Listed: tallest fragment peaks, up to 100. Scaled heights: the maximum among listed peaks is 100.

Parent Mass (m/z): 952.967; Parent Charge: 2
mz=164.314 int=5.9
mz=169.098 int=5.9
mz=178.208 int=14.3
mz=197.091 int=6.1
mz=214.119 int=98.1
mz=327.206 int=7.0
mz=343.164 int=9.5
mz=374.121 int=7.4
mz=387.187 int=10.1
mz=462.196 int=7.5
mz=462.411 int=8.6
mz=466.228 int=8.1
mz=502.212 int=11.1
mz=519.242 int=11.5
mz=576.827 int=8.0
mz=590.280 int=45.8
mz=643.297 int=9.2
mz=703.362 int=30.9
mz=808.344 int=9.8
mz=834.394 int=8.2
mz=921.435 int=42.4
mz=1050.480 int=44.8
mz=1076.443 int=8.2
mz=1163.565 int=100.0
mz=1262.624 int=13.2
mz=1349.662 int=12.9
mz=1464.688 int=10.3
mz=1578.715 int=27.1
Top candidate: VNINDSVLESMIANEEK - 99%
PTMs: none
Explained intensity: 86%
Bonds covered: 12 of 16
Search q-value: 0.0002
Measured neutral mass: 1903.919 Da
Peak identities:
b2-NH3: 197.091
b2: 214.119
b3: 327.206
int. IND: 343.164
y3-H2O: 387.187
y4-NH3: 502.212
y4: 519.242
y5: 590.280
b6: 643.297
y6: 703.362
y7: 834.394
y8: 921.435
y9: 1050.480
y10: 1163.565
y11: 1262.624
y12: 1349.662
y13: 1464.688
y14: 1578.715

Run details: The study's record names Spodoptera frugiperda and Trichoplusia ni. Conditions of this sample: strain: High Five; material: cells; extract: tryptic peptides, high pH reversed-phase prefractionated; method: MaxQuant Andromeda peak list, HCD FTMS. The proteins had been digested by trypsin. Fragments with a clear isotope pattern were recalculated as singly charged ions.